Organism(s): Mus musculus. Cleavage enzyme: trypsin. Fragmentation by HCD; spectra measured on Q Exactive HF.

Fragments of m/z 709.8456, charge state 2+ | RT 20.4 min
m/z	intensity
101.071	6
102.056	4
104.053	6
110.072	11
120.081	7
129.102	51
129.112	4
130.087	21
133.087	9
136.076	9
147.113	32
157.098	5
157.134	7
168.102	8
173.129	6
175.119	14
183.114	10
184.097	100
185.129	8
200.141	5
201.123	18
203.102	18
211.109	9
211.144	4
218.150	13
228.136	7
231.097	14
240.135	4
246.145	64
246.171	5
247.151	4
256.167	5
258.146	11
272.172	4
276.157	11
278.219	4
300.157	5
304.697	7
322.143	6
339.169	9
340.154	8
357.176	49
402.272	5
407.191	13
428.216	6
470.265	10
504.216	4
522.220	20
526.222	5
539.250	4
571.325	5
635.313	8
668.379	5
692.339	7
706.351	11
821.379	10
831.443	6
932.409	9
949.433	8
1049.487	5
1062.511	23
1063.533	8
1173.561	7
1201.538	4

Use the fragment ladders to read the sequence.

The 2+ precursor at m/z 709.8456 corresponds to a neutral mass of 1417.677 Da.

y ions read from the C-terminal end; the starting point is water plus a proton (19.018):
y1 147.113: +128.095 = K
y2 276.157: +129.044 = E
y3 407.191: +131.034 = M
y4 522.220: +115.029 = D
y5 635.313: +113.093 = L/I
y6 706.351: +71.038 = A
y7 821.379: +115.028 = D
y8 949.433: +128.054 = Q
y9 1062.511: +113.078 = L/I
What remains between the final y ion and the whole peptide (MH+)? 356.17 = unidentified residues

From a start of one proton (1.007), the b ions read from the N-terminal end:
b 357.176: +356.169 = unidentified residues
b 470.265: +113.089 = L/I

Together the steps give (356.169 Da)LQDALDMEK, with each open stretch written as its mass. Read L as L or I.

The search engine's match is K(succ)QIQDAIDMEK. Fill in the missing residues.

Gap 356.169 -> K(succ)Q (356.170)
The peptide's calculated mass is 1417.676 Da.

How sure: good
Interpreted peaks: 101.071 -> imm. Q; 102.056 -> imm. E; 104.053 -> imm. M; 129.102 -> y1-H2O; 130.087 -> y1-NH3; 147.113 -> y1; 201.123 -> a1; 258.146 -> y2-H2O; 276.157 -> y2; 300.157 -> int DAI; 339.169 -> b2-H2O; 340.154 -> b2-NH3; 357.176 -> b2; 407.191 -> y3; 428.216 -> int IQDA; 470.265 -> b3; 504.216 -> y4-H2O; 522.220 -> y4; 635.313 -> y5; 706.351 -> y6; 821.379 -> y7; 932.409 -> y8-NH3; 949.433 -> y8; 1062.511 -> y9; 1173.561 -> y10-NH3